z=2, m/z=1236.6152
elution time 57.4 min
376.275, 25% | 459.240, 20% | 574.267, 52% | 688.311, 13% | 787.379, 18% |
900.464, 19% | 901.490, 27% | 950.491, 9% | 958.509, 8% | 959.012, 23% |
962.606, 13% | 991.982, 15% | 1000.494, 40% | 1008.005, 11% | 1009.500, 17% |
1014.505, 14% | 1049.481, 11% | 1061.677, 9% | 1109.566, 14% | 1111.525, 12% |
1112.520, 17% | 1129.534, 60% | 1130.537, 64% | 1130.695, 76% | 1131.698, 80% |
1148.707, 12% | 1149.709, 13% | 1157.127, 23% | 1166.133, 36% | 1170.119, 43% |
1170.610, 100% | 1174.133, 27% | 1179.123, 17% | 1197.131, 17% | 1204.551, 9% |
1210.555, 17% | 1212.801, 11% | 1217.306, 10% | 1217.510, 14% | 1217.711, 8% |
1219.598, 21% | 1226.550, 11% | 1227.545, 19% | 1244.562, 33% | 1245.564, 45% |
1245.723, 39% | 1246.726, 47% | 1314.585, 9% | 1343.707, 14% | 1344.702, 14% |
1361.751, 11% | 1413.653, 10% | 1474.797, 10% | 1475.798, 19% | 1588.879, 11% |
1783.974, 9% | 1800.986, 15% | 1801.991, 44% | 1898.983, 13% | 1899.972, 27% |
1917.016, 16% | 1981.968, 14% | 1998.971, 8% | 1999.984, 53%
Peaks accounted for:
* 376.275 = y1 +K[+229.1629]
* 962.606 = y4 +K[+229.1629]ND
* 1061.677 = y5 +V
* 1343.707 = y7 +DS[+79.9663]
* 459.240 = b2 +[+229.1629]-ND
* 574.267 = b3 +D
* 688.311 = b4 +N
* 787.379 = b5 +V
* 900.464 = b6 +I
* 1014.505 = b7 +N
* 1129.534 = b8 +D
* 1244.562 = b9 +D
* 1130.695 = y6-H3PO4
* 1245.723 = y7-H3PO4
* 1474.797 = y9-H3PO4
* 1800.986 = y12-H3PO4
* 958.509 = y13-H3PO4²⁺
* 1111.525 = b8-H2O
* 1226.550 = b9-H2O
* 1227.545 = b9-NH3
* 1998.971 = b14-H3PO4
* 1130.537 = b8 isotope
* 1131.698 = y6-H3PO4 isotope
* 1245.564 = b9 isotope
* 1246.726 = y7-H3PO4 isotope
* 1344.702 = y7 isotope
Ranking:
1) [+229.1629]-NDDNVINDDS[+79.9663]VK[+229.1629]NDK[+229.1629] | 99%
Molecular formula: C91[13C]12H170N24[15N]3O40P
Monoisotopic mass: 2471.2150 Da
Error: +0.4 ppm
Share of listed intensity explained: 48%
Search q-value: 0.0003
Protein's organism: Plasmodium falciparum
Order not shown by the fragments: N1-D2, K12-D14

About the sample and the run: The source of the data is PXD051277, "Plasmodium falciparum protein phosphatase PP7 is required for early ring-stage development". This one is from Plasmodium falciparum 3D7. Sample conditions: strain: 3D7 DiCre PP7-HA:loxP; material: schizonts (saponin-lysed parasite pellet); medium: RPMI 1640 with Albumax II in human erythrocytes; extract: SMOAC phosphopeptide enrichment, basic reversed-phase fractionation; tmt channels: vehicle (DMSO) vs rapamycin-induced PP7 disruption, 5 each; fraction: fraction 4. Proteins were proteolysed with trypsin. Data were collected with CID fragmentation on Orbitrap Eclipse.